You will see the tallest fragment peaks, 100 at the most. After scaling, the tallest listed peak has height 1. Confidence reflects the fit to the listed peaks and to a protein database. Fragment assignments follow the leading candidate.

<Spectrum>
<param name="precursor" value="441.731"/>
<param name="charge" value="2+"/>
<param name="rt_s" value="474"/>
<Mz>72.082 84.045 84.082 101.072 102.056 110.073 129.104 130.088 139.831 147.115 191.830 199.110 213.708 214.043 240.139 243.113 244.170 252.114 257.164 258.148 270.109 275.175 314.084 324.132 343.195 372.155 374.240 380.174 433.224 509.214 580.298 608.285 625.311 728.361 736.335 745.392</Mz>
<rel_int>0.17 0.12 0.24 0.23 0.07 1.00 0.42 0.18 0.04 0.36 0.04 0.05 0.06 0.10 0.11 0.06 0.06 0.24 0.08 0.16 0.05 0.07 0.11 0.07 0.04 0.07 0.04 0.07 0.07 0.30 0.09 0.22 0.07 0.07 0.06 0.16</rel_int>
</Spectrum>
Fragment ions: {"72.082": "V immonium", "84.045": "E-H2O immonium", "84.082": "K-NH3 immonium", "101.072": "Q immonium", "102.056": "E immonium", "110.073": "H immonium", "129.104": "y1-H2O", "130.088": "y1-NH3", "147.115": "y1", "243.113": "internal NQ", "252.114": "b2", "257.164": "y2-H2O", "258.148": "y2-NH3", "275.175": "y2", "372.155": "internal NQE", "374.240": "y3", "380.174": "b3", "433.224": "precursor-NH3++", "509.214": "b4", "608.285": "b5", "728.361": "y6-NH3", "736.335": "b6", "745.392": "y6"}
Assignment: HNQEVQK
Confidence: 0.99
Calculated monoisotopic mass: 881.4355 Da; Bond coverage: 6 of 6; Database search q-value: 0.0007; Protein: Non-POU domain-containing octamer-binding protein (NONO, Q15233); Species: Homo sapiens; Observed mass: 881.447 Da; Peptide ends: one end was not made by the enzyme; Stretches of unproven order: none

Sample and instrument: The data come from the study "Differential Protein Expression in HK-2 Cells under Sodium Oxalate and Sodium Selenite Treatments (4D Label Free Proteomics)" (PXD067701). organism=Homo sapiens. Experimental condition: strain: HK-2; material: cells. The proteins had been digested by trypsin. Instrument: Q Exactive, HCD.